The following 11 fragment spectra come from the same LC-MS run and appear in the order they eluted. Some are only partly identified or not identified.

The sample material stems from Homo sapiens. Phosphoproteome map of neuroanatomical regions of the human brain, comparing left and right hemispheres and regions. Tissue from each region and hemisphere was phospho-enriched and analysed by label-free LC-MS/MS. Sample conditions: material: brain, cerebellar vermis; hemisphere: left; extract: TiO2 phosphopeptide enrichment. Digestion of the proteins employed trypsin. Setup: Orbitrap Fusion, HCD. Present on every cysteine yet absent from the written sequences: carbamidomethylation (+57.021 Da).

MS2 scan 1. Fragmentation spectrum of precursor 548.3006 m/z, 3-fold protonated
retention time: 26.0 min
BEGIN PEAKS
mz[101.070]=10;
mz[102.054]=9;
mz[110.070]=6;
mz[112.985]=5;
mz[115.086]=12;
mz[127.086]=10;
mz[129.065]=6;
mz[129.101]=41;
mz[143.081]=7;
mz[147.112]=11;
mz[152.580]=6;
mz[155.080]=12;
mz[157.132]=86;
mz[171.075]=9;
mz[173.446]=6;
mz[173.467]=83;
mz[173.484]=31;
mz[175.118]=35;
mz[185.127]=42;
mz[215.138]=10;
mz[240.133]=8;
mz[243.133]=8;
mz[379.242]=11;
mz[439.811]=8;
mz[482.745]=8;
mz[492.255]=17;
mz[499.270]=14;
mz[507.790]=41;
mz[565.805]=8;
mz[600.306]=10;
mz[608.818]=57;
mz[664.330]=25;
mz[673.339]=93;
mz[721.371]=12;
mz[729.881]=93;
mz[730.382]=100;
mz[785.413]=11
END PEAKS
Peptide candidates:
- AIIESDQEQGRKLR, probability 90%
Theoretical neutral mass: 1641.8798 Da; Cleavages seen: 6 of 13; Organism: Homo sapiens; Order not fixed by the main ion series: A1-I2, S5-D6, Q7-E8, Q9-L13
Identified fragments: [(101.07, "imm Q"), (102.05, "imm E"), (157.13, "a2"), (175.12, "y1"), (185.13, "b2"), (215.14, "int(IE-CO)"), (243.13, "int(IE)"), (379.24, "y6++"), (507.79, "y8++"), (600.31, "y10-NH3++"), (608.82, "y10++"), (664.33, "y11-H2O++"), (673.34, "y11++"), (721.37, "y12-NH3++"), (729.88, "y12++"), (730.38, "y12++ 13C")]

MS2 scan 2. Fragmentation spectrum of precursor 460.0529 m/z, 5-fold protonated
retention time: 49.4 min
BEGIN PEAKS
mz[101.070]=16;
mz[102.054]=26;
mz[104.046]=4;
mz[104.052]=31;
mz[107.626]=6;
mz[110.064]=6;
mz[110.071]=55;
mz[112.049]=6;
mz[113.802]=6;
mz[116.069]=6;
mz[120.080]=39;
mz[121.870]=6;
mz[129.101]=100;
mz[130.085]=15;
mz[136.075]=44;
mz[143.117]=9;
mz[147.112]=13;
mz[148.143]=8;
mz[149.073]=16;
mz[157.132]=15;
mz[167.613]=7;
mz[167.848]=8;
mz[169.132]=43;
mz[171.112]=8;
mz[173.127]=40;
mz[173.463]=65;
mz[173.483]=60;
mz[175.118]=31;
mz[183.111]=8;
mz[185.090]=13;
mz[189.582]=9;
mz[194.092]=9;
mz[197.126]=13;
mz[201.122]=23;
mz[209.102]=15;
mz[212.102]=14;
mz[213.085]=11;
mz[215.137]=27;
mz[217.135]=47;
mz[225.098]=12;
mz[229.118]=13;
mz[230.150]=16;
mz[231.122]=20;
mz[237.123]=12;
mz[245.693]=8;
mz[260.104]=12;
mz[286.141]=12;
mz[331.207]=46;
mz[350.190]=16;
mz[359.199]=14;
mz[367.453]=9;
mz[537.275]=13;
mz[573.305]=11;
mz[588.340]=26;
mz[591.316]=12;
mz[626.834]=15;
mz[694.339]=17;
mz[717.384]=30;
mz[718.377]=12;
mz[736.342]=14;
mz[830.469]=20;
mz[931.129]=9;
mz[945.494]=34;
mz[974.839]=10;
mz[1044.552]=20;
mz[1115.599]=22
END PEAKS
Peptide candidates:
- IMQTVEITKHAVDIEEKGVR, probability 90%
Theoretical neutral mass: 2295.2257 Da; Cleavages seen: 9 of 19; Organism: Homo sapiens; Order not fixed by the main ion series: I1-V5, E6-H10, E16-K17, G18-V19
Identified fragments: [(101.07, "imm Q"), (102.05, "imm E"), (104.05, "imm M"), (110.07, "imm H"), (175.12, "y1"), (217.14, "a2"), (331.21, "y3"), (350.19, "y6-H2O++"), (359.20, "y6++"), (573.31, "b5"), (588.34, "y5"), (591.32, "b10++"), (626.83, "b11++"), (717.38, "y6"), (830.47, "y7"), (945.49, "y8"), (1044.55, "y9"), (1115.60, "y10")]

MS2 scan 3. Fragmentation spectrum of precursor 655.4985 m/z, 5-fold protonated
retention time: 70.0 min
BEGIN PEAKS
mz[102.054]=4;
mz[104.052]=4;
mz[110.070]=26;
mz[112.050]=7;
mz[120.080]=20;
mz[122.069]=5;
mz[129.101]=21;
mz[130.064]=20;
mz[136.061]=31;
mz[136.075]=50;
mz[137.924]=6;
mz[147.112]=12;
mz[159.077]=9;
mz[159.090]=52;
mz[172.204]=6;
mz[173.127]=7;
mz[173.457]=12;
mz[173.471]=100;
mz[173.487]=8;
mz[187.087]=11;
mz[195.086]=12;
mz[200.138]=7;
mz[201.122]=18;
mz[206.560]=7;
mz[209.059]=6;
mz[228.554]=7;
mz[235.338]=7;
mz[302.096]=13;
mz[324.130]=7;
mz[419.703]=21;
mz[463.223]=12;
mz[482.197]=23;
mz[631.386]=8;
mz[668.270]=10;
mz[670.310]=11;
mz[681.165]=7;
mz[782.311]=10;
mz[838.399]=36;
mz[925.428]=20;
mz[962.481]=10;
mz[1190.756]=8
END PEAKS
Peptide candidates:
- HGESAWNLENRFSGWYDADLSPAGHEEAK, probability 90%
Theoretical neutral mass: 3272.4548 Da; Cleavages seen: 9 of 28; Organism: Homo sapiens; Order not fixed by the main ion series: H1-G2, S4-A5, L8-L20, P22-A23, G24-A28
Identified fragments: [(102.05, "imm E"), (110.07, "imm H"), (120.08, "imm F"), (129.10, "y1-H2O"), (136.08, "imm Y"), (147.11, "y1"), (159.08, "int(SA)"), (159.09, "imm W"), (195.09, "b2"), (200.14, "y2-H2O"), (201.12, "y2-NH3"), (302.10, "int(DAD)"), (324.13, "b3"), (419.70, "y8++"), (463.22, "y9++"), (482.20, "b5"), (668.27, "b6"), (670.31, "y6"), (782.31, "b7"), (838.40, "y8"), (925.43, "y9")]

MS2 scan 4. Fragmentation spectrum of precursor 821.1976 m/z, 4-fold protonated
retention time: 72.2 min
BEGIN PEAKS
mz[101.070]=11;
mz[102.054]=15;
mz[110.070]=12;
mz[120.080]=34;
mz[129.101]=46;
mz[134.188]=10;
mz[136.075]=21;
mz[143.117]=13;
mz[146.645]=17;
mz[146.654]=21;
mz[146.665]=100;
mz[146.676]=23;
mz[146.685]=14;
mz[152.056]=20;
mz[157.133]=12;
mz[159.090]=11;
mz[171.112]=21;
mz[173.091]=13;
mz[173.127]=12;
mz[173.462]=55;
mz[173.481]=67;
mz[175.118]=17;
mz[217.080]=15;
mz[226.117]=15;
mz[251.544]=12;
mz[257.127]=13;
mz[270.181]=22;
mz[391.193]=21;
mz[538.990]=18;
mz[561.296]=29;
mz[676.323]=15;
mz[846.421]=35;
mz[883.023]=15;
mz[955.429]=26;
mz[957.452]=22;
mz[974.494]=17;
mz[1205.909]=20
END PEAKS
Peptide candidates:
- GIVVGIKVDKGVVPLAGTDGETTTQGLDGLSER, probability 90%
Theoretical neutral mass: 3280.7514 Da; Cleavages seen: 8 of 32; Organism: Homo sapiens; Order not fixed by the main ion series: G1-I2, V4-T24, G26-L27, G29-L30, S31-E32
Identified fragments: [(101.07, "imm Q"), (102.05, "imm E"), (143.12, "a2"), (171.11, "b2"), (175.12, "y1"), (270.18, "b3"), (391.19, "y3"), (561.30, "y5"), (676.32, "y6"), (846.42, "y8"), (957.45, "y9-NH3"), (974.49, "y9")]

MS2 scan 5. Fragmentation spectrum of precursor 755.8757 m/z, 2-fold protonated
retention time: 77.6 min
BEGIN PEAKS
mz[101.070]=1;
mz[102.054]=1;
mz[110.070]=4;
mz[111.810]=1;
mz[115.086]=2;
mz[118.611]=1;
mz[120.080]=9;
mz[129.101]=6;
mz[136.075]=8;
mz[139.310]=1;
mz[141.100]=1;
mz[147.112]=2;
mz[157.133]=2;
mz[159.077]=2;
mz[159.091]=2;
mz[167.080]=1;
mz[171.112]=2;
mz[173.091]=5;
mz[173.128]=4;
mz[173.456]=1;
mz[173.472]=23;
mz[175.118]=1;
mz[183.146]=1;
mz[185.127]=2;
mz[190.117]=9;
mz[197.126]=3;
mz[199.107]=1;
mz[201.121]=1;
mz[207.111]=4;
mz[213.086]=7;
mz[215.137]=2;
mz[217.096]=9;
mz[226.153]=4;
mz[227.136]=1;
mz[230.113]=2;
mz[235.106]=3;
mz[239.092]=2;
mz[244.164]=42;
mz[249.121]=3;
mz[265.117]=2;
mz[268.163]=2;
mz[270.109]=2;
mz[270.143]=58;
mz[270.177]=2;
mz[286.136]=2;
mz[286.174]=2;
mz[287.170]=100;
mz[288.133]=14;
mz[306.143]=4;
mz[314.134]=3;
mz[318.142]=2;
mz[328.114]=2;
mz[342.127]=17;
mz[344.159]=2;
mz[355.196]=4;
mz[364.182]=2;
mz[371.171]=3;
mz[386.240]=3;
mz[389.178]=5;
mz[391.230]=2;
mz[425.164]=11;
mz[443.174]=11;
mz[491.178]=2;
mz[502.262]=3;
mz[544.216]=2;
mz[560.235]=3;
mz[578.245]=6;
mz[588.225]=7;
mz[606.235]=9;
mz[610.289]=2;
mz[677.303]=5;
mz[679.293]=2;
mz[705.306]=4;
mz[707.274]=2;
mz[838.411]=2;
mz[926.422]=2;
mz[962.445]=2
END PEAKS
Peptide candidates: unknown

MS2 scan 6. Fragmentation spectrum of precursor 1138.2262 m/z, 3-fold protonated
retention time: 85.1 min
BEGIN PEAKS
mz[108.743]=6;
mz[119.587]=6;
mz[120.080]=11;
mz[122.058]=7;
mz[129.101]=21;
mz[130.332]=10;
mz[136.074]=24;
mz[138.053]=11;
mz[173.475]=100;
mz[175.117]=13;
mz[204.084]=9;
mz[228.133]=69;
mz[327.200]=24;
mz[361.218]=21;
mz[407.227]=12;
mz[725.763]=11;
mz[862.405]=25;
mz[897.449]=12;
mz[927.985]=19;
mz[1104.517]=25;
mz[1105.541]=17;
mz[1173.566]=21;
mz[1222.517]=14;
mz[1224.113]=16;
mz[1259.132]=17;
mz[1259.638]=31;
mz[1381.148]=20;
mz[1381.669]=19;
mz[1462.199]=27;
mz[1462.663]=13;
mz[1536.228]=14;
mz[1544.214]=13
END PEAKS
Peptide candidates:
- INVYYNEATGGNYVPRAVLVDLEPGTMDSVR, probability 90%
Theoretical neutral mass: 3411.6769 Da; Cleavages seen: 9 of 30; Organism: Homo sapiens; Order not fixed by the main ion series: I1-N2, Y5-E7, A8-V14, P15-D21, L22-E23, P24-D28, S29-V30
Identified fragments: [(136.07, "imm Y"), (175.12, "y1"), (228.13, "b2"), (327.20, "b3"), (361.22, "y3"), (862.41, "y8"), (927.99, "y17++"), (1104.52, "y10"), (1259.13, "y24++"), (1259.64, "y24++ 13C"), (1462.20, "y27++")]

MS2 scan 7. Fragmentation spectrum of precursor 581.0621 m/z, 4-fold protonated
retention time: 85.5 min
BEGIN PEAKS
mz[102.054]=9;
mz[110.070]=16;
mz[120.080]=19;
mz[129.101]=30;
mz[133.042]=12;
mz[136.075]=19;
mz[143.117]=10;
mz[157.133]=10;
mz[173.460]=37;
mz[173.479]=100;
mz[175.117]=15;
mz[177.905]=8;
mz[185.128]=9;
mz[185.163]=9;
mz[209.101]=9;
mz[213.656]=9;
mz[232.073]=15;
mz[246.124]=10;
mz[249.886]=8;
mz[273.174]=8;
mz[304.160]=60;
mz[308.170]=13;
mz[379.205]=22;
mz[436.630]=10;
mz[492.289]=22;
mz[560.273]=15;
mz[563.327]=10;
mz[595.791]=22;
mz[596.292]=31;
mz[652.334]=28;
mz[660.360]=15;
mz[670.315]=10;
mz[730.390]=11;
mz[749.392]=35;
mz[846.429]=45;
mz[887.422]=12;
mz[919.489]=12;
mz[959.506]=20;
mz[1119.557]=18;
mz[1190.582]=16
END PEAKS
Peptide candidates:
- VAHALAEGLGVIACIGEKLDER, probability 99%
Theoretical neutral mass: 2320.2209 Da; Cleavages seen: 15 of 21; Organism: Homo sapiens; Order not fixed by the main ion series: V1-H3, E7-G8, G16-E17, K18-D20
Identified fragments: [(102.05, "imm E"), (110.07, "imm H"), (133.04, "imm C(cam)"), (143.12, "a2"), (157.13, "int(AL-CO)"), (175.12, "y1"), (185.13, "int(AL)"), (209.10, "int(AH)"), (232.07, "int(AC)"), (304.16, "y2"), (308.17, "b3"), (379.21, "b4"), (492.29, "b5"), (560.27, "y9++"), (563.33, "b6"), (595.79, "y10++"), (596.29, "y10++ 13C"), (652.33, "y11++"), (660.36, "y5"), (730.39, "y13++"), (749.39, "b8"), (846.43, "y7"), (919.49, "b10"), (959.51, "y8"), (1119.56, "y9"), (1190.58, "y10")]

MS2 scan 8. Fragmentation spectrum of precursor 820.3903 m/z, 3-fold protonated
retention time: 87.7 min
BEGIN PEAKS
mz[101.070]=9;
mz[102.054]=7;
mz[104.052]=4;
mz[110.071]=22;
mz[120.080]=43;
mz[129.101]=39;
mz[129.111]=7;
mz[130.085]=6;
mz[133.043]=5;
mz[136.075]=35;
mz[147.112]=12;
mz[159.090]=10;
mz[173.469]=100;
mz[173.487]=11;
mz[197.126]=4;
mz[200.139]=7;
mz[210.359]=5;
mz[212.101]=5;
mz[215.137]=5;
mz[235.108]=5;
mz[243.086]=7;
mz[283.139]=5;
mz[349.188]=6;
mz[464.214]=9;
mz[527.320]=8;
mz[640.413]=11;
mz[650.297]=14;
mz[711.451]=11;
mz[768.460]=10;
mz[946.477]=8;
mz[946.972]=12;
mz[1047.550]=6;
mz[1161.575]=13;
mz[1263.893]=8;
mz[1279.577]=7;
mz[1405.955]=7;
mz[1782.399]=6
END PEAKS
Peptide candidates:
- SGRLLLAGYDDFNCNIWDAMK, probability 90%
Theoretical neutral mass: 2458.1410 Da; Cleavages seen: 9 of 20; Organism: Homo sapiens; Order not fixed by the main ion series: S1-L5, Y9-D11, F12-I16, A19-M20
Identified fragments: [(104.05, "imm M"), (120.08, "imm F"), (129.10, "y1-H2O"), (129.11, "imm R"), (130.09, "y1-NH3"), (133.04, "imm C(cam)"), (136.08, "imm Y"), (147.11, "y1"), (159.09, "imm W"), (349.19, "y3"), (464.21, "y4"), (527.32, "b5"), (640.41, "b6"), (650.30, "y5"), (711.45, "b7"), (768.46, "b8"), (1161.58, "b11")]

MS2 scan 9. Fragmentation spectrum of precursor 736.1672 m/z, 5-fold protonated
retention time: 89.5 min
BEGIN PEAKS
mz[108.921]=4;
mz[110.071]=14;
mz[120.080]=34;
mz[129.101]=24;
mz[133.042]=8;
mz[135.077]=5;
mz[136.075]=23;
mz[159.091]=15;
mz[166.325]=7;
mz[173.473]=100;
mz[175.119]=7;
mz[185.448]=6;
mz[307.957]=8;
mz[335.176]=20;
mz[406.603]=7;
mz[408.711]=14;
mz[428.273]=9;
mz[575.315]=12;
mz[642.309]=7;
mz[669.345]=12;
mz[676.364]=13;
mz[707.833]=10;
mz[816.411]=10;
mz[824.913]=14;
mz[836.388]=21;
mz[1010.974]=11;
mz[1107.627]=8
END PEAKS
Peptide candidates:
- IRFHDFLGDSWGILFSHPRDFTPVCTTELGR, probability 90%
Theoretical neutral mass: 3675.8045 Da; Cleavages seen: 8 of 30; Organism: Homo sapiens; Order not fixed by the main ion series: I1-H4, L7-H17, P18-V24, T27-G30
Identified fragments: [(110.07, "imm H"), (120.08, "imm F"), (133.04, "imm C(cam)"), (159.09, "imm W"), (175.12, "y1"), (185.45, "b4+++"), (335.18, "b5++"), (408.71, "b6++"), (575.32, "y5"), (669.35, "b5"), (676.36, "y6"), (707.83, "b12-NH3++"), (816.41, "b6"), (824.91, "y14++"), (836.39, "y7")]

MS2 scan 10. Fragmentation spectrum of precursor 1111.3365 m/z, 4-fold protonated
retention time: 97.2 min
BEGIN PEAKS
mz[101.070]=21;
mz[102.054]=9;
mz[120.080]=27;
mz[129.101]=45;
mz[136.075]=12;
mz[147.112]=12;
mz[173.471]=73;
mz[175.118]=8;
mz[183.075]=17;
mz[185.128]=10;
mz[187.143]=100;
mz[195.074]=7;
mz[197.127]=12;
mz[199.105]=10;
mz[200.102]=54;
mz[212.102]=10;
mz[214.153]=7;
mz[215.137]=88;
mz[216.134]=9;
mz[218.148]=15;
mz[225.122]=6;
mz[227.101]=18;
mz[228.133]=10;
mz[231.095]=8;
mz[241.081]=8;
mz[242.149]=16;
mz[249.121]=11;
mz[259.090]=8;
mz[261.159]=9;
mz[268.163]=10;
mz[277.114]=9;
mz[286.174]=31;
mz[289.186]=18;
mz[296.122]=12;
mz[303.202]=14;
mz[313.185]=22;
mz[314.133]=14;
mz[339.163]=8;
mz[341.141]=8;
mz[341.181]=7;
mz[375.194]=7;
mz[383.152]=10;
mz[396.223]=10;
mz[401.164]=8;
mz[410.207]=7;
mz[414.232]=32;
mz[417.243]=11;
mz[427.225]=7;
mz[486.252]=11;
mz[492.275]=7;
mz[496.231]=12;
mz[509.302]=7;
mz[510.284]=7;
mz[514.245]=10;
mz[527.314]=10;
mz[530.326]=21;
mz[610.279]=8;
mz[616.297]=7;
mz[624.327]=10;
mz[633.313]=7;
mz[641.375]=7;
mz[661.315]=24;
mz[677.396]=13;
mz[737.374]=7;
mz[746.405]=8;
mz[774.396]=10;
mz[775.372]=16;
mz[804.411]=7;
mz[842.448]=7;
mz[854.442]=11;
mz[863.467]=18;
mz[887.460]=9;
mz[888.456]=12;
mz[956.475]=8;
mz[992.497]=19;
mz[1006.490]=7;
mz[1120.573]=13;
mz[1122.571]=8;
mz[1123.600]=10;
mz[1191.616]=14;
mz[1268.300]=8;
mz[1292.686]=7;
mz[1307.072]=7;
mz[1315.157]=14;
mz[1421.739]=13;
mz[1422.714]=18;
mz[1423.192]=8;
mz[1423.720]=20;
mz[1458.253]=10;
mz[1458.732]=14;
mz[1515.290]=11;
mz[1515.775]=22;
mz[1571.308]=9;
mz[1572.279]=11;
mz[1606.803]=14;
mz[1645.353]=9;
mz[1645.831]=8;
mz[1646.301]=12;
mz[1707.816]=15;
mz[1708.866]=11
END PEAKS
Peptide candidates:
- TLAQLNPESSLFIIASKTFTTQETITNAETAKEWFLQAAK, probability 90%
Theoretical neutral mass: 4441.3057 Da; Cleavages seen: 20 of 39; Organism: Homo sapiens; Order not fixed by the main ion series: T1-L2, N6-F12, S16-K17, T18-I25, N27-A28, T30-K32
Identified fragments: [(101.07, "imm Q"), (102.05, "imm E"), (120.08, "imm F"), (129.10, "y1-H2O"), (147.11, "y1"), (187.14, "a2"), (197.13, "b2-H2O"), (215.14, "b2"), (218.15, "y2"), (268.16, "b3-H2O"), (286.17, "b3"), (289.19, "y3"), (296.12, "int(PES-H2O)"), (313.19, "int(LAQ)"), (314.13, "int(PES)"), (341.14, "int(NPE)"), (396.22, "b4-H2O"), (401.16, "int(PESS)"), (414.23, "b4"), (417.24, "y4"), (427.23, "int(AQLN)"), (509.30, "b5-H2O"), (510.28, "b5-NH3"), (514.25, "int(PESSL)"), (527.31, "b5"), (530.33, "y5"), (624.33, "b6-NH3"), (661.32, "int(PESSLF)"), (677.40, "y6"), (854.44, "y15++"), (863.47, "y7"), (992.50, "y8"), (1123.60, "b21-H2O++"), (1292.69, "y11"), (1315.16, "y23++"), (1421.74, "y12"), (1422.71, "y25++"), (1458.25, "y26++"), (1571.31, "y28++"), (1606.80, "y14")]

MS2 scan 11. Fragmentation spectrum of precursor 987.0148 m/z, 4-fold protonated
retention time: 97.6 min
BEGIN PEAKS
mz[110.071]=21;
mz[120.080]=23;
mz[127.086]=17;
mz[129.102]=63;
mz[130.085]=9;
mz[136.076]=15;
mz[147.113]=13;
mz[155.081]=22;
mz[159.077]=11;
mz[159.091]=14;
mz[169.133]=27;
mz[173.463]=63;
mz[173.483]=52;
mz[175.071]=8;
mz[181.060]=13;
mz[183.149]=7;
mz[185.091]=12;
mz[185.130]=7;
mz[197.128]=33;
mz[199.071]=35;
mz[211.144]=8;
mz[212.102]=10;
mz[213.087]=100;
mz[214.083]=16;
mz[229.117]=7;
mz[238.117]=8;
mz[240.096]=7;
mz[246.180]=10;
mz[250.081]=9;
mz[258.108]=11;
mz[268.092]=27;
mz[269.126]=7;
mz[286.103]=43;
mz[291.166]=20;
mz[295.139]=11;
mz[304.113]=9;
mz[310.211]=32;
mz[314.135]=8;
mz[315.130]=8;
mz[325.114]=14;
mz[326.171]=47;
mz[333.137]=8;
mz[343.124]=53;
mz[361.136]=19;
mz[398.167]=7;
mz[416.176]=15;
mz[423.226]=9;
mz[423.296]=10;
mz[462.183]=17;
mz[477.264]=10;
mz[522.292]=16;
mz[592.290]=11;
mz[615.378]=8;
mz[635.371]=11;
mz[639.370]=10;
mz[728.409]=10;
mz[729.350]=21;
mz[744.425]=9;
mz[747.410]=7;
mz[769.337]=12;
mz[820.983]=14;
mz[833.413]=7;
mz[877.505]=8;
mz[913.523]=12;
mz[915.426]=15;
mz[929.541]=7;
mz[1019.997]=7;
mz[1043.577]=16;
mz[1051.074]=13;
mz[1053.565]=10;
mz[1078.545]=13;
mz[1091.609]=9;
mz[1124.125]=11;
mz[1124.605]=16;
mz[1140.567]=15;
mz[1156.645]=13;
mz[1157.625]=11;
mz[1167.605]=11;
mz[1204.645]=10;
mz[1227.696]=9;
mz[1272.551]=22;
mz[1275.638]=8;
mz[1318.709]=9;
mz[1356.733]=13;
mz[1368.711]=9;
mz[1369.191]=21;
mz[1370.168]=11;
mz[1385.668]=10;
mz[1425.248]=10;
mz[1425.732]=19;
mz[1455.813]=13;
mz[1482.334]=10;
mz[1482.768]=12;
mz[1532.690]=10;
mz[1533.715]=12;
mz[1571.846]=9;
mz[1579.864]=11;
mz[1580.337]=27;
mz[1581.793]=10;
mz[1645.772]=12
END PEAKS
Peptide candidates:
- (ac)-SSSGTPDLPVLLTDLKIQYTKIFINNEWHDSVSGK, probability 99%
Theoretical neutral mass: 3944.0207 Da; Cleavages seen: 17 of 34; Organism: Homo sapiens; Order not fixed by the main ion series: S1-S3, P6-L8, P9-L11, T13-D14, L15-K21, N25-E27, S31-V32, S33-G34
Identified fragments: [(110.07, "imm H"), (120.08, "imm F"), (129.10, "y1-H2O"), (130.09, "y1-NH3"), (136.08, "imm Y"), (147.11, "y1"), (159.09, "imm W"), (199.07, "b2-H2O"), (286.10, "b3-H2O"), (291.17, "y3"), (304.11, "b3"), (310.21, "int(LPV)"), (314.14, "int(TPD)"), (326.17, "int(PDL)"), (333.14, "a4"), (343.12, "b4-H2O"), (361.14, "b4"), (423.23, "int(PDLP)"), (423.30, "int(LPVL)"), (462.18, "b5"), (477.26, "y5"), (522.29, "int(PDLPV)"), (592.29, "y6"), (635.37, "int(PDLPVL)"), (639.37, "int(PVLLTD)"), (729.35, "y7"), (769.34, "b8-H2O"), (915.43, "y8"), (1053.57, "y27+++"), (1078.55, "b11-H2O"), (1272.55, "y11"), (1368.71, "y23++"), (1385.67, "y12"), (1425.25, "y24++"), (1425.73, "b14"), (1532.69, "y13"), (1579.86, "y27++"), (1645.77, "y14")]